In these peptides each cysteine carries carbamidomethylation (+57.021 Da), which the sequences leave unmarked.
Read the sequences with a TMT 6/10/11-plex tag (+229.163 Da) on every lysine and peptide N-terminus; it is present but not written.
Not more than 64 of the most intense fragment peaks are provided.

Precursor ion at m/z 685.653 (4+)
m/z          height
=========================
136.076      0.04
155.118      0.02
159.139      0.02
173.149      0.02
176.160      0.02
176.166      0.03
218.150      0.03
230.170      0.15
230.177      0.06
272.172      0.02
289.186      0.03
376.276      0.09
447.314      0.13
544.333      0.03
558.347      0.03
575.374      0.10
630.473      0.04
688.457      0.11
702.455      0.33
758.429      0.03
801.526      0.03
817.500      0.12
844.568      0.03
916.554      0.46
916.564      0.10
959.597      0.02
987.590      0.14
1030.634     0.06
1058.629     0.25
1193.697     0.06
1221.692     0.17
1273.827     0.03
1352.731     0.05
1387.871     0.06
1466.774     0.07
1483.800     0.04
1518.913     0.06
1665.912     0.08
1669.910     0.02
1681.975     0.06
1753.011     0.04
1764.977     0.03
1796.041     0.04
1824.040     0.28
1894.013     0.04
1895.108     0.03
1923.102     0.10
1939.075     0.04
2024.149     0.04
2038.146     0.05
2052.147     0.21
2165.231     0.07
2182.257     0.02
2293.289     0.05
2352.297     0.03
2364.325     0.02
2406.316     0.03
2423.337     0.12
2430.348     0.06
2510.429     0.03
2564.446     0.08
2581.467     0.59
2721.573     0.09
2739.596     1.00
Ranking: {"KDVDAAYMNKVELQAK": "near certain"}
Mods: only the fixed ones
Chemical formula: C111[13C]16H211N25[15N]4O34S
Theoretical neutral mass: 2738.5812 Da
Bonds covered: 14 of 15
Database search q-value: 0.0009
Stretches of unproven order: K1-D2
Assignments: precursor at 2739.596; b(4) at 916.554; b(2) at 702.455; b(10) at 1824.040; b(6) at 1058.629; b(12) at 2052.147; b(7) at 1221.692; intact tag at 230.170; b(5) at 987.590; y(2) at 447.314; y(5) at 817.500; y(4) at 688.457; y(6) at 916.564; y(3) at 575.374; b(11) at 1923.102; y(1) at 376.276; b(9) at 1466.774; b(13) at 2165.231; y(9) at 1518.913; y(10) at 1681.975; a(7) at 1193.697; y(8) at 1387.871; a(6) at 1030.634; b(8) at 1352.731; b(14) at 2293.289; y(14) at 2038.146; Imm-Y at 136.076; a(12) at 2024.149; a(10) at 1796.041; y(13) at 1939.075; y(11) at 1753.011; b(3) at 801.526; y(7) at 1273.827; a(11) at 1895.108; y(3)-NH3 at 558.347; a(5) at 959.597; b(15) at 2364.325

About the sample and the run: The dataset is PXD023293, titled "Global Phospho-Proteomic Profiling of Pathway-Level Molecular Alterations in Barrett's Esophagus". Taxonomy: Homo sapiens. The sample: material: esophageal biopsy; multiplexed: Barrett's esophagus, paired adjacent normal and non-Barrett's control biopsies. Proteins were digested with trypsin. Acquisition was done on Q Exactive HF-X. Charge deconvolution was applied to those fragments whose charge was readable.